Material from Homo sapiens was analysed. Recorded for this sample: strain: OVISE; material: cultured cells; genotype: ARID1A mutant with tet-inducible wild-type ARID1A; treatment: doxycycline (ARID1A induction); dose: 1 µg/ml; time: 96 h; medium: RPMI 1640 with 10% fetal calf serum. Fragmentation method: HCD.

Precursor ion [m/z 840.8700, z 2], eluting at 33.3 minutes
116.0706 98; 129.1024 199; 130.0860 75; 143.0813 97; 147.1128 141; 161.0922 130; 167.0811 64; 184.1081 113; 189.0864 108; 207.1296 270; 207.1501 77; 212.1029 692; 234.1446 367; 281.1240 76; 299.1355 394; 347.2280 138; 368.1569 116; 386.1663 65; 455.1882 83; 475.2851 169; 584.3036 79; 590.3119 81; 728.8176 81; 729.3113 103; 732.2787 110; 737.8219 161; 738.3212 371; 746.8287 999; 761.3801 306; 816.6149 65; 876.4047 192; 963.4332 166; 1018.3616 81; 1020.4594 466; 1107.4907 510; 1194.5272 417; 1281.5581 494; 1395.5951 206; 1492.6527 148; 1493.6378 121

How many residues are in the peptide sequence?
The peptide is 17 residues long.

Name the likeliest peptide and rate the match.
  STPNSSSGSN(deam)GNDQLSK (confidence 99%)

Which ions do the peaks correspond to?
- y1-H2O+, 129.1024
- y1-NH3+, 130.0860
- y1+, 147.1128
- a2+, 161.0922
- int(PN-CO), 184.1081
- b2+, 189.0864
- int(PN), 212.1029
- y2+, 234.1446
- int(PNS-H2O), 281.1240
- int(PNS), 299.1355
- y3+, 347.2280
- int(PNSS), 386.1663
- y4+, 475.2851
- y5+, 590.3119
- y15-H2O++, 737.8219
- y15-NH3++, 738.3212
- y15++, 746.8287
- y7+, 761.3801
- y8+, 876.4047
- y9+, 963.4332
- y10+, 1020.4594
- y11+, 1107.4907
- y12+, 1194.5272
- y13+, 1281.5581
- y14+, 1395.5951
- y15+, 1492.6527

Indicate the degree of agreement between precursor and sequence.
Compared with the calculated m/z (840.8690), the error amounts to +1.2 ppm.

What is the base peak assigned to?
The annotation at m/z 746.8287 is y15++, which stands for the last 15 residues (PNSSSGSNGNDQLSK), charge 2+.